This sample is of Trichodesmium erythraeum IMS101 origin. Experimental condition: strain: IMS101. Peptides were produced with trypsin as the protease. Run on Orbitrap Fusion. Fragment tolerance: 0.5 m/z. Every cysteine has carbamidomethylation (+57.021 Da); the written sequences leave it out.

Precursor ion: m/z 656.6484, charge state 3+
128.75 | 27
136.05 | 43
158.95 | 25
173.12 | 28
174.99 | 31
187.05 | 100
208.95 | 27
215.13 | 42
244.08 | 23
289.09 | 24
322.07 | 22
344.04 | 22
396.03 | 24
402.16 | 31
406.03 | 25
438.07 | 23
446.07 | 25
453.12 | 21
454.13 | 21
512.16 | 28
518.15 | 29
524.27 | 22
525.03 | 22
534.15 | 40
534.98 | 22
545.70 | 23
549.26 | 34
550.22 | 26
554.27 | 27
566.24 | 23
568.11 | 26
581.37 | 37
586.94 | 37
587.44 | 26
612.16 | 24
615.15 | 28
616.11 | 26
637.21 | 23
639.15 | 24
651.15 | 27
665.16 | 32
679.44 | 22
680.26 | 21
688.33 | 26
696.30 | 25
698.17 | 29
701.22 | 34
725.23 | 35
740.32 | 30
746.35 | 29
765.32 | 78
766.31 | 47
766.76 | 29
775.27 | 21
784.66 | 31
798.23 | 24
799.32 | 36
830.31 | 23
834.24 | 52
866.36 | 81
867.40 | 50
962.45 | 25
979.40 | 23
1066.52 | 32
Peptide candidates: {"TIESQDNNSLTSEFINR": "99%"}
Modifications: none
Calculated mass: 1966.9232 Da
Precursor error: +0.1 ppm
Share of listed intensity explained: 36%
Backbone bonds with an ion: 10 of 16
Species: Trichodesmium erythraeum
Precursor neutral mass: 1966.923 Da
Fragment annotation:
y1 +R	174.99
y2 +N	289.09
y3 +I	402.16
y4 +F	549.26
y6 +SE	765.32
y7 +T	866.36
y8 +L	979.40
y9 +S	1066.52
y9++	534.15
b2 +TI	215.13
b3 +E	344.04
y8-NH3	962.45
y12-H2O++	696.30
b13-H2O++	701.22
a2	187.05
y6 iso1	766.31
y7 iso1	867.40